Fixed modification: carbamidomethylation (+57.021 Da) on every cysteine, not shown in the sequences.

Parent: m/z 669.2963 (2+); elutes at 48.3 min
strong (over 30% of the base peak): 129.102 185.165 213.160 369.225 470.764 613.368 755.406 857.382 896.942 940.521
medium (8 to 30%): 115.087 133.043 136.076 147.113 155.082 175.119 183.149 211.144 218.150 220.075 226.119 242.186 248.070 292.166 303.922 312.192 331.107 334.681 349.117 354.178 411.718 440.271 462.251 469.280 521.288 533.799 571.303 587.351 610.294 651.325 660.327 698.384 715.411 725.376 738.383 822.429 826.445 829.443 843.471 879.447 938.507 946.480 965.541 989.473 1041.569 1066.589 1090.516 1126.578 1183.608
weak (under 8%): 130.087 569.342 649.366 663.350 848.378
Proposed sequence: CSTCSEPILDR
Match confidence: very likely
Close rivals: none in contention
Modified residues: only the fixed ones
Calculated mass: 1336.5751 Da
Error: +2.2 ppm
Bond coverage: 5 of 10
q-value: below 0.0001
Organism: Mus musculus
Precursor neutral mass: 1336.578 Da
Order not fixed by the main ion series: C1-S2, S5-E6, P7-D10
Fragment assignments: 133.043 (a1), 175.119 (y1), 220.075 (a2), 248.070 (b2), 331.107 (b3-H2O), 349.117 (b3), 613.368 (y5), 725.376 (y6-NH3), 829.443 (y7), 989.473 (y8), 1090.516 (y9)
Likely co-fragmented peptide: LKEQGQAPITPQQGQALAK [z=3] - 147.113 (y1), 218.150 (y2), 242.186 (b2), 587.351 (y6), 715.411 (y7), 755.406 (b7), 843.471 (y8), 940.521 (y9), 965.541 (b9), 1041.569 (y10), 1066.589 (b10)

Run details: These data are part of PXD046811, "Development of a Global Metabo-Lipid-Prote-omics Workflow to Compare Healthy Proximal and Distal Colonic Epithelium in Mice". The sample is from Mus musculus. Experimental condition: genotype: wild type; health: healthy. Digest: trypsin. Spectra were acquired by HCD fragmentation; the instrument was Q Exactive HF-X.